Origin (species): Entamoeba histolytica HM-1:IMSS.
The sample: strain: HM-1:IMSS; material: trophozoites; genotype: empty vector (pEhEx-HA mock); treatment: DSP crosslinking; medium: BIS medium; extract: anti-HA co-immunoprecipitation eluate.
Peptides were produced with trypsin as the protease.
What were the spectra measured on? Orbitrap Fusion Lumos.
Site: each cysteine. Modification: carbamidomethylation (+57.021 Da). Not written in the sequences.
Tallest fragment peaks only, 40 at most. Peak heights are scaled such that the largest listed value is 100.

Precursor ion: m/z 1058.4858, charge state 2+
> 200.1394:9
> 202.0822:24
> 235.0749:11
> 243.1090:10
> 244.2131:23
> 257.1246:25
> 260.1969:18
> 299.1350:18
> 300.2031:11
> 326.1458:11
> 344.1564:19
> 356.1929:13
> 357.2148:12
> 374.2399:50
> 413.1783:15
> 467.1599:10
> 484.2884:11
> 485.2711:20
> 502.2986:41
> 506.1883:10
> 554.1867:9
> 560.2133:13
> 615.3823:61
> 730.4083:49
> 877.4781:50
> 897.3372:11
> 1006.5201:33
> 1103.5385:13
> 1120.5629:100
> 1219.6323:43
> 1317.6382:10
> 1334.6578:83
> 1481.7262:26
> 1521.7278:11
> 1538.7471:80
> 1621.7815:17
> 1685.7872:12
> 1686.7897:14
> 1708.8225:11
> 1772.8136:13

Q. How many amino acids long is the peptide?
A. The peptide has 19 residues.

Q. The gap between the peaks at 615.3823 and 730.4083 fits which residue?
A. Taking the difference yields 115.0260, in agreement with aspartate (D), residue mass 115.0269.

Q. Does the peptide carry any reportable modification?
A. Yes (oxidation on M6).

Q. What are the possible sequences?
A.
* AANSSM[+15.9949]GFDVNEFDLQNIK | 0.99

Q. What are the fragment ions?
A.
202.08 → NS internal
235.07 → SM[+15.9949] internal
243.11 → QN internal
257.12 → b3
260.20 → y2
326.15 → b4-H2O
344.16 → b4
356.19 → LQN internal
357.21 → y3-NH3
374.24 → y3
413.18 → b5-H2O
467.16 → M[+15.9949]GFD internal
484.29 → y4-H2O
485.27 → y4-NH3
502.30 → y4
506.19 → NEFD internal
560.21 → b6-H2O
615.38 → y5
730.41 → y6
877.48 → y7
897.34 → b9
1006.52 → y8
1103.54 → y9-NH3
1120.56 → y9
1219.63 → y10
1317.64 → y11-NH3
1334.66 → y11
1481.73 → y12
1521.73 → y13-NH3
1538.75 → y13
1621.78 → y14-CH4SO
1685.79 → y14
1686.79 → y14 M+1
1708.82 → y15-CH4SO
1772.81 → y15